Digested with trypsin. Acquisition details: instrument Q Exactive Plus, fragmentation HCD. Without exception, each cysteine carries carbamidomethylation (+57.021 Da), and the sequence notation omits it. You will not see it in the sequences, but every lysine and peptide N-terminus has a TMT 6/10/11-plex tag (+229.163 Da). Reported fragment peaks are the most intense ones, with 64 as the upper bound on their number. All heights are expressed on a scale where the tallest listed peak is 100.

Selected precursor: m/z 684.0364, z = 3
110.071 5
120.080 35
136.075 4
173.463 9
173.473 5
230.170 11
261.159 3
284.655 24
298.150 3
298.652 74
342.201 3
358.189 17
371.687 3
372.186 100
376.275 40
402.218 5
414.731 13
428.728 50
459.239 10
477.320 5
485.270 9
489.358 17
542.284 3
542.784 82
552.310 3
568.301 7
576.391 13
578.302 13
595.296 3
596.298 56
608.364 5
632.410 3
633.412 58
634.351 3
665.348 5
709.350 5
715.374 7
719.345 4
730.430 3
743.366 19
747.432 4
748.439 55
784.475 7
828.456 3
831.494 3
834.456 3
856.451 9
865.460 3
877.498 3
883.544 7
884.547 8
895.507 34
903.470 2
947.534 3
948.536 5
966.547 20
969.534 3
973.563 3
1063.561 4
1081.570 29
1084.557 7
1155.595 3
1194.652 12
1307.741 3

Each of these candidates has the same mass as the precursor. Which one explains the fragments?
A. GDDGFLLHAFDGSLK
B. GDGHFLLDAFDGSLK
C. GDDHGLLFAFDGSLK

The peptide is GDGHFLLDAFDGSLK (B). b and y ions matched to peaks: 14 for A, 25 for B and 13 for C.

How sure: 0.99
What each peak is:
m/z 110.071: imm. H
m/z 120.080: imm. F
m/z 230.170: tag ion
m/z 261.159: internal-FL
m/z 298.652: b4(2+)
m/z 342.201: internal-LLD
m/z 372.186: b5(2+)
m/z 376.275: y1
m/z 402.218: b2
m/z 428.728: b6(2+)
m/z 459.239: b3
m/z 485.270: b7(2+)
m/z 489.358: y2
m/z 542.784: b8(2+)
m/z 568.301: a4
m/z 576.391: y3
m/z 578.302: b9(2+)
m/z 596.298: b4
m/z 633.412: y4
m/z 709.350: b11(2+)
m/z 715.374: a5
m/z 730.430: y5-H2O
m/z 743.366: b5
m/z 748.439: y5
m/z 828.456: a6
m/z 856.451: b6
m/z 877.498: y6-H2O
m/z 895.507: y6
m/z 948.536: y7-H2O
m/z 966.547: y7
m/z 969.534: b7
m/z 1063.561: y8-H2O
m/z 1081.570: y8
m/z 1084.557: b8
m/z 1155.595: b9
m/z 1194.652: y9
m/z 1307.741: y10